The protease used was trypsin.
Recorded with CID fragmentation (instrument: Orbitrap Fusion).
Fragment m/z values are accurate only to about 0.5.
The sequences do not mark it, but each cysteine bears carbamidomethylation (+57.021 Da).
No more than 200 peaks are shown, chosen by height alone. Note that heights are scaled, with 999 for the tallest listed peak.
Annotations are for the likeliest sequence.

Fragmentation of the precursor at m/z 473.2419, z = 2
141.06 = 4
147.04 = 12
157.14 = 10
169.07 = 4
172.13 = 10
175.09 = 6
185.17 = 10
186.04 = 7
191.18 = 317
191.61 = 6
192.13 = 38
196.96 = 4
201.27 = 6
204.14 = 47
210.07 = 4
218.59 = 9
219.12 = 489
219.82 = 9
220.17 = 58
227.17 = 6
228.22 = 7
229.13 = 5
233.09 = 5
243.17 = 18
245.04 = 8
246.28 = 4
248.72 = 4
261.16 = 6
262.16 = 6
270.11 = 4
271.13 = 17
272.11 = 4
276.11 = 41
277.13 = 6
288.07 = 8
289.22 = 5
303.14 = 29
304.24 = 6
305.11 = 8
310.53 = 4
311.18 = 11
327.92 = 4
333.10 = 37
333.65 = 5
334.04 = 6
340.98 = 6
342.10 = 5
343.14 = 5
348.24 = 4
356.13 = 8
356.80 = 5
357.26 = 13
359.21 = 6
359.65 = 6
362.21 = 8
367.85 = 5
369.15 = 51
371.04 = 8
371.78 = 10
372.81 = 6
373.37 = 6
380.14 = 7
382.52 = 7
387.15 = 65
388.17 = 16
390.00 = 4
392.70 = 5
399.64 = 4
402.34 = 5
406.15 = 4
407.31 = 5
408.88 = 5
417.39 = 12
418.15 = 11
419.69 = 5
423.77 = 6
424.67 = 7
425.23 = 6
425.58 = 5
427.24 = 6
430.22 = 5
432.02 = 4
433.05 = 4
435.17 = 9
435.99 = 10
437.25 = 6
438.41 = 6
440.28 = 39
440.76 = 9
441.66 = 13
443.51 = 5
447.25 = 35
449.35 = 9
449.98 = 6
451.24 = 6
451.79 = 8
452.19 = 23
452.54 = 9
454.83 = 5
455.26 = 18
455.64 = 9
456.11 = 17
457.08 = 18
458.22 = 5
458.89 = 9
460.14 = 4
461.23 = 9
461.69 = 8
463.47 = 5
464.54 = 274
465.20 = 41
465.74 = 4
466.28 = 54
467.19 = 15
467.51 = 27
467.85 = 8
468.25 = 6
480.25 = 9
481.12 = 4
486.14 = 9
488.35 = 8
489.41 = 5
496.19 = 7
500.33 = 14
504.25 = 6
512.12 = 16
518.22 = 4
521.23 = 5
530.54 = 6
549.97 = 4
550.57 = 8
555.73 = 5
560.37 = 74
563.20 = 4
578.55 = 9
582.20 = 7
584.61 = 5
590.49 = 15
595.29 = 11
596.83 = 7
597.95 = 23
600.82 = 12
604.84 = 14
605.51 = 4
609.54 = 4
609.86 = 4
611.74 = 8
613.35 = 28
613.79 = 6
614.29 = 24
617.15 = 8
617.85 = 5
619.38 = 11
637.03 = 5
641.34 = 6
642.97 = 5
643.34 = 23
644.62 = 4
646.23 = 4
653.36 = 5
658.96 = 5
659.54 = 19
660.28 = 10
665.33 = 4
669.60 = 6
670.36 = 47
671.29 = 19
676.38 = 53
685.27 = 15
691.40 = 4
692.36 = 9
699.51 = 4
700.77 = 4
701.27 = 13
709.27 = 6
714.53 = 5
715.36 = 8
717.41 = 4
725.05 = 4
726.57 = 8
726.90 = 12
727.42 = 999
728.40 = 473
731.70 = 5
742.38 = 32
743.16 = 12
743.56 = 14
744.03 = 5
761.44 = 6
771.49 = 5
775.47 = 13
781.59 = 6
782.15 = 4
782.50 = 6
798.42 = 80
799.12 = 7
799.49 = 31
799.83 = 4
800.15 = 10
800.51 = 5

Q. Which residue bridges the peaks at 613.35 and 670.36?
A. Gap: 57.01 | Match: glycine (G) | Residue mass: 57.02

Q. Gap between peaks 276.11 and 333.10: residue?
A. That is a gap of 56.99, so it matches glycine (G) (residue mass 57.02).

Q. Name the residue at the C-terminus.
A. Lysine (K).

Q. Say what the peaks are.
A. 204.14 = y2; 303.14 = y3; 466.28 = y4; 613.35 = y5; 670.36 = y6; 727.42 = y7; 798.42 = y8; 219.12 = b2; 276.11 = b3; 333.10 = b4; 643.34 = b6; 742.38 = b7; 191.18 = a2; 452.19 = a5; 464.54 = parent-H2O(2+); 467.19 = y4 iso1; 671.29 = y6 iso1; 728.40 = y7 iso1

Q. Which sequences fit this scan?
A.
* FAGGFYVGK - 99%